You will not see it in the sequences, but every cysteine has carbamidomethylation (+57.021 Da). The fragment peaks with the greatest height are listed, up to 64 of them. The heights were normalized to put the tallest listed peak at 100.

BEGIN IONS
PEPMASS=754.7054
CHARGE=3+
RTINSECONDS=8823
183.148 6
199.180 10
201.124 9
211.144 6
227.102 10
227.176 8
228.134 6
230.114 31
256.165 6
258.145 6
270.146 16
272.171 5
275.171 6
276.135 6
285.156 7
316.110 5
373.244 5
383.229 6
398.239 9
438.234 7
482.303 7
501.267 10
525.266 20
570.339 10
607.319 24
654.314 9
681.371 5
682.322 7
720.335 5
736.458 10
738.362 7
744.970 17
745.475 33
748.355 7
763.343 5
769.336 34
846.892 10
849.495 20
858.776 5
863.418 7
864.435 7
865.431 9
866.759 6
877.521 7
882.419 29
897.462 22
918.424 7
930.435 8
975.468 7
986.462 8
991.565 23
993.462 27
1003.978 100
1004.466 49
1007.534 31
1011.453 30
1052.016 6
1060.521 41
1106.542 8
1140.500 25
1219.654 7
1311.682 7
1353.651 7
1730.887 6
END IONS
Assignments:
internal PI-CO	183.148
internal PI	211.144
internal IN	228.134
b3	256.165
y2-NH3	258.145
y2	275.171
y3	438.234
y4	525.266
b6	570.339
y5	654.314
internal PPINME	682.322
y6	769.336
y14(2+)	846.892
b9	877.521
y7	882.419
y16(2+)	975.468
b10	991.565
y8-H2O	993.462
y17(2+)	1003.978
y8	1011.453
y18-NH3(2+)	1052.016
y18(2+)	1060.521
y9	1140.500
Plausible peptides:
1. AALGTRPPINMEELDESYQK	99%
Chemical formula: C97H156N26O34S; Calculated monoisotopic mass: 2261.0998 Da; Precursor mass error: -2.4 ppm; Backbone bonds with an ion: 14 of 19; From protein: Lymphokine-activated killer T-cell-originated protein kinase (PBK, Q96KB5); Protein positions: 273-292; Species: Homo sapiens; Order not fixed by the main ion series: T5-R6, P7-I9, Q19-K20

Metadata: Sampled organism(s): Homo sapiens. Sample conditions: material: cell lysate tryptic digest; method: 1D RP UHPLC-MS/MS, 360 min gradient. Dissociation method: HCD.